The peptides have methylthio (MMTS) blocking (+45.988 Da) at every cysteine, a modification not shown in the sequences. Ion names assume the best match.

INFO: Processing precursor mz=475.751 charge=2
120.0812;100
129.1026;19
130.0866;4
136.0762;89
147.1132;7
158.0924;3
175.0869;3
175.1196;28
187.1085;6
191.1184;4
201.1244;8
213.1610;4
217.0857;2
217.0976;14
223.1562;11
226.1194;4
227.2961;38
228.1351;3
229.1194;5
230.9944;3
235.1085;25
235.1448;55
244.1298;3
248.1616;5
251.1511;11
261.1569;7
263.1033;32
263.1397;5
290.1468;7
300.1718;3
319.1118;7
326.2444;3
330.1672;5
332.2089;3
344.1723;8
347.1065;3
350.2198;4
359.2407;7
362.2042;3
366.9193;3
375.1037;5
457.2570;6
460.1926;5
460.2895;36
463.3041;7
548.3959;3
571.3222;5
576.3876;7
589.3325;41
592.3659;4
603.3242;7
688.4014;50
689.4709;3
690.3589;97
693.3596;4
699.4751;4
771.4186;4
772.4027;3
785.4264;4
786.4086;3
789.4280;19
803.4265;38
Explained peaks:
ion	m/z
y1	175.1196
y3	359.2407
y4	460.2895
y5	589.3325
y6	688.4014
y7	803.4265
b2	263.1033
y1-NH3	158.0924
y5-H2O	571.3222
y7-NH3	786.4086
a2	235.1085
int VE-CO	201.1244
int VE	229.1194
int VET	330.1672
immonium F	120.0812
Proposed sequence: FDVETAIR
P(correct): 99%
Next best: nothing close
PTMs: none
Share of listed intensity explained: 43%
Cleavages seen: 6 of 7
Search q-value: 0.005

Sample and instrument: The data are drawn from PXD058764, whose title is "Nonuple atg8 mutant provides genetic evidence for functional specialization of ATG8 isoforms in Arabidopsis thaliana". Species of origin: Arabidopsis thaliana. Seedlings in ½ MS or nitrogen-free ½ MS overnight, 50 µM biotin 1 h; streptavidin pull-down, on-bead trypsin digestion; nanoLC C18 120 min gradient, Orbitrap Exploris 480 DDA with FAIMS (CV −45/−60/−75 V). Sample conditions: strain: Col-0; material: seedlings, 7-day-old; extract: streptavidin pull-down of biotinylated proteins, on-bead trypsin digest. The protein sample was treated with trypsin for digestion. MS2 spectra: HCD, acquired on Orbitrap Exploris 480.